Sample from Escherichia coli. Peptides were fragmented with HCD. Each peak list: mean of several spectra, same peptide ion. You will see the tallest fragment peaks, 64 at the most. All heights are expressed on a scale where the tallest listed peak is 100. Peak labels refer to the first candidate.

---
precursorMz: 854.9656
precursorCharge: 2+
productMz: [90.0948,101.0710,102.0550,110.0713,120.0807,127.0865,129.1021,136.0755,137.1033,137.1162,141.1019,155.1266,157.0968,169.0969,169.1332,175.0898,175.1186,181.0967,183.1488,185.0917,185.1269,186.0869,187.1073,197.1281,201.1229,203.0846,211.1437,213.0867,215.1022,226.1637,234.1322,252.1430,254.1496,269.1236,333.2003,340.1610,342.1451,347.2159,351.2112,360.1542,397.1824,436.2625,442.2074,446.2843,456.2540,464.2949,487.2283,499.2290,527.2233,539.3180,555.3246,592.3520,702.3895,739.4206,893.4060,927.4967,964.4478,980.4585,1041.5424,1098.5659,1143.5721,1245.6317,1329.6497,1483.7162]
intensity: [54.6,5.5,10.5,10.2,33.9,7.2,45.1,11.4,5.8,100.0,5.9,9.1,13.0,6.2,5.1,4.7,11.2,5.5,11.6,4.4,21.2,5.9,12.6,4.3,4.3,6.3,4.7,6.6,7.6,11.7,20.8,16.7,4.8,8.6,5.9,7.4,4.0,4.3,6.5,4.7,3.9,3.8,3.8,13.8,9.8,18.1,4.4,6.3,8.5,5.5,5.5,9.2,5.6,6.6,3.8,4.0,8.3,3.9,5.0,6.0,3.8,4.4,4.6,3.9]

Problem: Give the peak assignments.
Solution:
- imm(E), 102.0550
- imm(F), 120.0807
- y1-H2O, 137.1162
- y1, 155.1266
- a2, 187.1073
- b2, 215.1022
- y2, 226.1637
- int(PGN), 269.1236
- b3-H2O, 333.2003
- int(PGNA), 340.1610
- b3, 351.2112
- b4-H2O, 446.2843
- y4, 456.2540
- b4, 464.2949
- int(PGNAF), 487.2283
- y5, 555.3246
- y6, 702.3895
- y10, 1041.5424
- y11, 1098.5659
- y12, 1245.6317

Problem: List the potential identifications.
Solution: VDK[Label:13C(6)15N(2)]IFGPGNAFVTEAK[Label:13C(6)15N(2)]
Reliability: 99%

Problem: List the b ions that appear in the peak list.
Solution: b2, b3 and b4.

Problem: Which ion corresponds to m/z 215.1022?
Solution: At m/z 215.1022: b2, corresponding to the first 2 residues (VD), charge 1+.